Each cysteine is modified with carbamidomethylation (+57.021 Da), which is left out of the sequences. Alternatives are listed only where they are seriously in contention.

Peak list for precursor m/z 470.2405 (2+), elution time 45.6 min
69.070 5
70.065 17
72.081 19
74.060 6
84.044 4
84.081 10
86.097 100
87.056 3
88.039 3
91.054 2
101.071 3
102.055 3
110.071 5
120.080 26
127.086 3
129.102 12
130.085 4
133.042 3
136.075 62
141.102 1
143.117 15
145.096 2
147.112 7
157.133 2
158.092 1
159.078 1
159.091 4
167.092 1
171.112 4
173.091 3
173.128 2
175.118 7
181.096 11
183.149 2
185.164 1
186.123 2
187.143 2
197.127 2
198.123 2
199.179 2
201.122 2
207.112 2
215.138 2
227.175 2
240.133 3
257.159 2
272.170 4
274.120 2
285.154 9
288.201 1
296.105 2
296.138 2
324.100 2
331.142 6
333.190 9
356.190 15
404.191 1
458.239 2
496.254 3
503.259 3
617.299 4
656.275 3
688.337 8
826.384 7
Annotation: 147.11: y1 +K | 333.19: y2 +W | 496.25: y3 +Y | 656.28: y4 +C | 826.38: y6 +GL | 171.11: b2 +IG | 129.10: y1-H2O | 130.09: y1-NH3 | 143.12: a2 | 274.12: internal LC | 296.11: internal CY-CO | 324.10: internal CY | 331.14: internal GLC | 84.08: imm(K-NH3) | 86.10: imm(L/I) | 133.04: imm(C(cam)) | 136.08: imm(Y) | 159.09: imm(W)
Leading candidate: IGLCYWK - 0.99
Mods: only the fixed ones; Error: -2.1 ppm; From protein: Uncharacterized protein (PTTT1_LOCUS5091, A0A8J9S068); Residues whose order the peaks leave open: none

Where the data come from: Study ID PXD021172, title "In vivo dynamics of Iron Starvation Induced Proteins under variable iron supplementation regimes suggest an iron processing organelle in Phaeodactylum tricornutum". Sample origin: Phaeodactylum tricornutum. Recorded for this sample: material: cells. Peptides were produced with trypsin as the protease. Measurements were performed with Q Exactive Plus as the instrument.